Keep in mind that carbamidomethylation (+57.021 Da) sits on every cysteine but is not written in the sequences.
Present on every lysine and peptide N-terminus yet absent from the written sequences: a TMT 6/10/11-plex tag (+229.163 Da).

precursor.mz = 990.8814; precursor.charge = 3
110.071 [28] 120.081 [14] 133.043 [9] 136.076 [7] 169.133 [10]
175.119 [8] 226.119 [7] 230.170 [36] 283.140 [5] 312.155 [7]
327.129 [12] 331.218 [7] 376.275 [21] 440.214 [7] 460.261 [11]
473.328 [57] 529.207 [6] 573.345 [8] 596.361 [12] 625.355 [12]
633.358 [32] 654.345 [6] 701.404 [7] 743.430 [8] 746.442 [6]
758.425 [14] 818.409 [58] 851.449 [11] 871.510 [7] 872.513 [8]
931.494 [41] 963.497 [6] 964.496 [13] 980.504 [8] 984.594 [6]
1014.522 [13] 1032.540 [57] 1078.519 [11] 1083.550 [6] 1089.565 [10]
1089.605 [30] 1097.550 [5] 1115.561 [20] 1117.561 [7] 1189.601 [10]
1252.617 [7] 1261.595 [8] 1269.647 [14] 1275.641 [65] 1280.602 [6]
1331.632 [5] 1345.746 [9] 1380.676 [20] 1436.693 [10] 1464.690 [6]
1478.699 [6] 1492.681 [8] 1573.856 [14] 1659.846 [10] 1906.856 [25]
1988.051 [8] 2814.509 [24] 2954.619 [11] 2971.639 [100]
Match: TELQGLIGQLDEVSLEKNPCIR - 90%
PTMs: only the fixed ones
Mass error: -1.3 ppm
Matched intensity: 14%
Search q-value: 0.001
Protein match: BAG family molecular chaperone regulator 5 (BAG5, Q9UL15)
Organism: Homo sapiens
Measured neutral mass: 2969.622 Da
What each peak is:
110.071 [28] [unassigned] 120.081 [14] [unassigned] 133.043 [9] [Imm-C(cam)] 136.076 [7] [unassigned] 169.133 [10] [unassigned]
175.119 [8] [y1] 226.119 [7] [unassigned] 230.170 [36] [intact tag] 283.140 [5] [unassigned] 312.155 [7] [unassigned]
327.129 [12] [unassigned] 331.218 [7] [b1] 376.275 [21] [unassigned] 440.214 [7] [unassigned] 460.261 [11] [b2]
473.328 [57] [unassigned] 529.207 [6] [unassigned] 573.345 [8] [b3] 596.361 [12] [unassigned] 625.355 [12] [unassigned]
633.358 [32] [unassigned] 654.345 [6] [unassigned] 701.404 [7] [b4] 743.430 [8] [unassigned] 746.442 [6] [unassigned]
758.425 [14] [b5] 818.409 [58] [unassigned] 851.449 [11] [unassigned] 871.510 [7] [b6] 872.513 [8] [b6 13C]
931.494 [41] [unassigned] 963.497 [6] [unassigned] 964.496 [13] [unassigned] 980.504 [8] [unassigned] 984.594 [6] [b7]
1014.522 [13] [unassigned] 1032.540 [57] [unassigned] 1078.519 [11] [unassigned] 1083.550 [6] [unassigned] 1089.565 [10] [unassigned]
1089.605 [30] [unassigned] 1097.550 [5] [unassigned] 1115.561 [20] [unassigned] 1117.561 [7] [unassigned] 1189.601 [10] [unassigned]
1252.617 [7] [unassigned] 1261.595 [8] [unassigned] 1269.647 [14] [unassigned] 1275.641 [65] [unassigned] 1280.602 [6] [unassigned]
1331.632 [5] [unassigned] 1345.746 [9] [y9] 1380.676 [20] [unassigned] 1436.693 [10] [unassigned] 1464.690 [6] [unassigned]
1478.699 [6] [unassigned] 1492.681 [8] [unassigned] 1573.856 [14] [y11] 1659.846 [10] [unassigned] 1906.856 [25] [unassigned]
1988.051 [8] [unassigned] 2814.509 [24] [unassigned] 2954.619 [11] [unassigned] 2971.639 [100] [unassigned]

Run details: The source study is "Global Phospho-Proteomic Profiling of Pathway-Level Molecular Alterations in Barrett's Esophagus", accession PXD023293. Biological source: Homo sapiens. Sample conditions: material: esophageal biopsy; multiplexed: Barrett's esophagus, paired adjacent normal and non-Barrett's control biopsies. Digestion was done with trypsin. Instrument = Q Exactive HF-X. Processing: isotope clusters collapsed and converted to charge 1; other peaks left as measured.